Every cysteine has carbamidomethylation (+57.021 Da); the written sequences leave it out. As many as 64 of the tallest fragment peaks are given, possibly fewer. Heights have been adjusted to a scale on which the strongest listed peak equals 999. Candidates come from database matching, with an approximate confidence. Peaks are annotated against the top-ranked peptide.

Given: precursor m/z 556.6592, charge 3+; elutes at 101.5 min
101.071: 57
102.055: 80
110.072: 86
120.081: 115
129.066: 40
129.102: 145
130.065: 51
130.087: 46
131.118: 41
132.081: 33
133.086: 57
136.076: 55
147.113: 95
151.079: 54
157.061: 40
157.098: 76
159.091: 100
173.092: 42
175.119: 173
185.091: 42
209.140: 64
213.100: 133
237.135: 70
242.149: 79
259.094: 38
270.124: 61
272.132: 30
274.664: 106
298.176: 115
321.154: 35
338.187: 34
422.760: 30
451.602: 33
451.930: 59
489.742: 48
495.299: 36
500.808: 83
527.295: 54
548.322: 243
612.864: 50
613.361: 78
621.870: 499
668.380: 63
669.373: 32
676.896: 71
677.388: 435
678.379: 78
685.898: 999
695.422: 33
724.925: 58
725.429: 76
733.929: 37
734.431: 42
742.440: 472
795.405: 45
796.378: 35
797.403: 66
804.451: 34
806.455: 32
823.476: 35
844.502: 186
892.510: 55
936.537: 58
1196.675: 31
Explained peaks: y1 +R = 175.119 | y2 +Y = 338.187 | y4 +PL = 548.322 | y4 2+ = 274.664 | y7 +PAK = 844.502 | y7 2+ = 422.760 | y8 2+ +R = 500.808 | y10 2+ +EI = 621.870 | y11 2+ +Q = 685.898 | y12 2+ +L = 742.440 | y12 3+ = 495.299 | b2 +(+27.99)-GV = 185.091 | b3 +L = 298.176 | y2-NH3 = 321.154 | y10-H2O 2+ = 612.864 | y10-NH3 2+ = 613.361 | y11-H2O 2+ = 676.896 | y11-NH3 2+ = 677.388 | y12-NH3 2+ = 733.929 | b7-H2O = 806.455 | a2 = 157.098 | int(LQ) = 242.149 | int(QEIR) = 527.295 | Imm-Q = 101.071 | Imm-E = 102.055 | Imm-Y = 136.076 | y12-NH3 2+ M+1 = 734.431
Candidate: (+27.99)-GVLQEIRPAKPLYR
Reliability: leaning
Other contenders: n/a

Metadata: In terms of species, the sample is from Saccharomyces cerevisiae. The sample: material: mitochondria. Peptides were generated by digestion with trypsin. The data come from Orbitrap Exploris 480.